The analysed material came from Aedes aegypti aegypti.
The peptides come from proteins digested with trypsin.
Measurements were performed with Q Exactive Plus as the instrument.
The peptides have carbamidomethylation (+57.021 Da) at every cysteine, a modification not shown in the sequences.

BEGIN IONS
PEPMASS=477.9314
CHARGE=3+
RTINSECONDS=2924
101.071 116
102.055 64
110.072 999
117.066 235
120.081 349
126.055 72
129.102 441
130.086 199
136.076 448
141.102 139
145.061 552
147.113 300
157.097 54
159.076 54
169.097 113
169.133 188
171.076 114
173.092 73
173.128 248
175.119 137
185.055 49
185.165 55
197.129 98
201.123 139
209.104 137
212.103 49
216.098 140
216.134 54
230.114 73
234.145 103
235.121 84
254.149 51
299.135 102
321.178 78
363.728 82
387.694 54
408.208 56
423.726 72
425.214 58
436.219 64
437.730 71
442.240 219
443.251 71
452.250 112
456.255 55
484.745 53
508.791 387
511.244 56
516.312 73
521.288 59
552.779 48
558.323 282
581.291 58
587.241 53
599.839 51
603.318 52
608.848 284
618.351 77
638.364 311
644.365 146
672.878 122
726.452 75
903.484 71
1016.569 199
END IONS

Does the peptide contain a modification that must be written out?
None to report.

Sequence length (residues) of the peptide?
The peptide has 14 residues.

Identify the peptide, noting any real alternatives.
SGATVLERPLSSSK (99%)

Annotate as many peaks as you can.
- imm. E, 102.06
- a2, 117.07
- y1-H2O, 129.10
- y1-NH3, 130.09
- b2, 145.06
- y1, 147.11
- int GAT-H2O, 212.10
- b3, 216.10
- y2-H2O, 216.13
- int GAT, 230.11
- y2, 234.15
- b4-H2O, 299.14
- y3, 321.18
- y4, 408.21
- int TVLE, 443.25
- y8++, 452.25
- b9++, 456.26
- y9++, 508.79
- y5, 521.29
- y10++, 558.32
- y11-H2O++, 599.84
- y11++, 608.85
- y6, 618.35
- y12++, 644.37
- y13++, 672.88
- y8, 903.48
- y9, 1016.57

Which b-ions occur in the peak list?
b2, b3 and b9.

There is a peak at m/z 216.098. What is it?
The signal at m/z 216.098 corresponds to b3, namely the first 3 residues (SGA), charge 1+.

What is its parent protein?
Indole-3-acetaldehyde oxidase (AaeL_AAEL006157, Q177D6), residues 527 to 540; it is shared, with other genes numbering 2.